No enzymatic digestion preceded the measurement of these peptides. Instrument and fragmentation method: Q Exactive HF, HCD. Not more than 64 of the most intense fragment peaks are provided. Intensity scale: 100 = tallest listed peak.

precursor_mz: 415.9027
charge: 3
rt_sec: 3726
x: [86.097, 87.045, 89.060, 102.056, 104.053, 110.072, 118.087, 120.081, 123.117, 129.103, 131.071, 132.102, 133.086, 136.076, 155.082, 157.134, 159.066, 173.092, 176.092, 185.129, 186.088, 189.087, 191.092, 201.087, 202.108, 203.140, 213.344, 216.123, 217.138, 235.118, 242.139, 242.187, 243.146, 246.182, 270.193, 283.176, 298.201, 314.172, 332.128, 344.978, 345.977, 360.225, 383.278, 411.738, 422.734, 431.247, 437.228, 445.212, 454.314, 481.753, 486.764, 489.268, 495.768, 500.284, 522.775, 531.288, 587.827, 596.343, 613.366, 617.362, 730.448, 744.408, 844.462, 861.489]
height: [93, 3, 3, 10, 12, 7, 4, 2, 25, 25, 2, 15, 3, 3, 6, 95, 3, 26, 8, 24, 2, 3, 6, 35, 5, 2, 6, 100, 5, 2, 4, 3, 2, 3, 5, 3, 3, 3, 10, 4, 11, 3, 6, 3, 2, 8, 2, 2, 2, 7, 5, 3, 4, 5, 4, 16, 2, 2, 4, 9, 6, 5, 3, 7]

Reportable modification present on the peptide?
No modifications to list.

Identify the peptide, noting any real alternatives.
ALAEMLKENKV
Posterior probability: 99%
Other candidates: nothing close

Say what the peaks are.
157.134,a2
86.097,immonium L/I
201.087,AE internal
173.092,AE-CO internal
185.129,b2
531.288,y9++
104.053,immonium M
102.056,immonium E
332.128,AEM internal
617.362,y5
431.247,y7++
861.489,y7
730.448,y6
486.764,y8-H2O++
500.284,KENK internal
522.775,y9-NH3++
495.768,y8++
118.087,y1
489.268,y4
360.225,y3
246.182,y2
242.187,LK internal
314.172,LAE internal
844.462,y7-NH3
445.212,LAEM internal
422.734,y7-NH3++
587.827,y10++
243.146,NK internal

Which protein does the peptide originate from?
Tropomodulin-1 (TMOD1, P28289), residues 243 to 253.

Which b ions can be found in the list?
b2.

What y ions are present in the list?
y1, y2, y3, y4, y5, y6, y7, y8, y9 and y10.